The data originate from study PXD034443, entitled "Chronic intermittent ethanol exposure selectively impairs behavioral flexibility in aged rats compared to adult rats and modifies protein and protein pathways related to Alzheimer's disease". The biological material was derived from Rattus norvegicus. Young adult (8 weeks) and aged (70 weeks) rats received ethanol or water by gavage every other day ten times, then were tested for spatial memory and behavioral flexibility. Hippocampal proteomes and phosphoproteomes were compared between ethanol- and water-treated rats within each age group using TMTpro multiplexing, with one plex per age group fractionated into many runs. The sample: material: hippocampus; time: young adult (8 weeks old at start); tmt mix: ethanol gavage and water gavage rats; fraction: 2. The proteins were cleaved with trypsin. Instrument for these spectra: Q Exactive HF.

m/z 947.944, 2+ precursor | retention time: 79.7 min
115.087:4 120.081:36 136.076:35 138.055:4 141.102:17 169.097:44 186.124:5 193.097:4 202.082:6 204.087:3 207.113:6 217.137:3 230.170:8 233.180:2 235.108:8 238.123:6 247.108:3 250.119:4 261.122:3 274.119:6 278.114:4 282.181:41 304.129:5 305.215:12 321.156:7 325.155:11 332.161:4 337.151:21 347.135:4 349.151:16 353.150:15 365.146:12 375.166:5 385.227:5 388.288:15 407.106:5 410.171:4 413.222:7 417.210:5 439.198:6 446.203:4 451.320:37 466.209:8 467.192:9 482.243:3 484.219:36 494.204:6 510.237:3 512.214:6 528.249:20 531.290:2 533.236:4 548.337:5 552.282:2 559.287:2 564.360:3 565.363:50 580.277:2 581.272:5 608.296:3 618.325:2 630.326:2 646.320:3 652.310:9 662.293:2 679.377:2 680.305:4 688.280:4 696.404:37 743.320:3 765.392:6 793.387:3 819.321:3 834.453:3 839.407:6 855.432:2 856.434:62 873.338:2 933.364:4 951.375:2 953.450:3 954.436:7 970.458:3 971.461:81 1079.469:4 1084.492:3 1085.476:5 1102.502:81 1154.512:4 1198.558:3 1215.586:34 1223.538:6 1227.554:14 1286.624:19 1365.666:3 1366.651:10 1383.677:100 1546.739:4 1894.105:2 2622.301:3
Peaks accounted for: 451.32 = y(1) +K[+304.2071], 565.36 = y(2) +N, 696.40 = y(3) +M, 856.43 = y(4) +C[+57.0215], 971.46 = y(5) +D, 1102.50 = y(6) +M, 1215.59 = y(7) +L, 608.30 = y(7)^2, 1286.62 = y(8) +A, 1383.68 = y(9) +P, 1546.74 = y(10) +Y, 235.11 = b(2) +FS, 349.15 = b(4) +GG, 512.21 = b(5) +Y, 680.31 = b(7) +PA, 793.39 = b(8) +L, 548.34 = y(2)-NH3, 679.38 = y(3)-NH3, 839.41 = y(4)-NH3, 953.45 = y(5)-H2O, 954.44 = y(5)-NH3, 1084.49 = y(6)-H2O, 1085.48 = y(6)-NH3, 1198.56 = y(7)-NH3, 1365.67 = y(9)-H2O, 1366.65 = y(9)-NH3, 274.12 = b(3)-H2O, 494.20 = b(5)-H2O, 662.29 = b(7)-H2O, 207.11 = a(2), 321.16 = a(4), 484.22 = a(5), 652.31 = a(7), 765.39 = a(8), 141.10 = int. PA-CO, 169.10 = int. PA, 202.08 = int. SGG, 261.12 = int. YP, 278.11 = int. GGY, 282.18 = int. PAL, 332.16 = int. YPA, 365.15 = int. SGGY, 375.17 = int. GGYP, 407.11 = int. MDC[+57.0215], 413.22 = int. PALM, 528.25 = int. PALMD, 688.28 = int. PALMDC[+57.0215], 120.08 = Imm-F, 136.08 = Imm-Y, 305.22 = whole tag
Proposed sequence: FSGGYPALMDC[+57.0215]MNK[+304.2071] (99%)
Modified residues: carbamidomethylation on C11 and a TMTpro tag on K14
Calculated monoisotopic mass: 1893.8748 Da
Share of listed intensity explained: 79%
Bond coverage: 11 of 13
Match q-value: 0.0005
Protein: Nipsnap homolog 1 (Nipsnap1, A0A8I6ALY8)
Precursor neutral mass: 1893.873 Da
Order not fixed by the main ion series: F1-S2